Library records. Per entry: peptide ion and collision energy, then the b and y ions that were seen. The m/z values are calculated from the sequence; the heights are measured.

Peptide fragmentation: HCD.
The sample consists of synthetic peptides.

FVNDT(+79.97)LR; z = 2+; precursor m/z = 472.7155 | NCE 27
175.119 / 8 y1
247.144 / 31 b2
288.203 / 15 y2
349.647 / 1 y5(2+)
361.187 / 3 b3
399.181 / 6 y6(2+)
469.217 / 2 y3
584.244 / 6 y4
698.287 / 100 y5
797.355 / 21 y6

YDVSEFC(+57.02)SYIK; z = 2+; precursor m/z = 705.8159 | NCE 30
147.113 / 16 y1
260.197 / 13 y2
279.098 / 95 b2
378.166 / 10 b3
423.260 / 11 y3
465.198 / 3 b4
510.292 / 17 y4
594.241 / 2 b5
670.323 / 24 y5
817.391 / 41 y6
946.434 / 34 y7
1033.466 / 100 y8
1132.534 / 39 y9
1247.561 / 21 y10

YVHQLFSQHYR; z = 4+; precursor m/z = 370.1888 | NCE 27
175.119 / 20 y1
200.603 / 4 b3(2+)
238.124 / 24 y3(2+)
264.632 / 2 b4(2+)
302.154 / 3 y4(2+)
338.182 / 54 y2
345.670 / 38 y5(2+)
400.198 / 37 b3
405.872 / 100 y9(3+)
419.204 / 36 y6(2+)
438.895 / 40 y10(3+)
475.241 / 65 y3
475.746 / 12 y7(2+)
528.257 / 8 b4
539.775 / 17 y8(2+)
603.300 / 21 y4
608.305 / 12 y9(2+)
641.341 / 4 b5
690.332 / 42 y5
837.400 / 22 y6
950.484 / 5 y7
1078.543 / 2 y8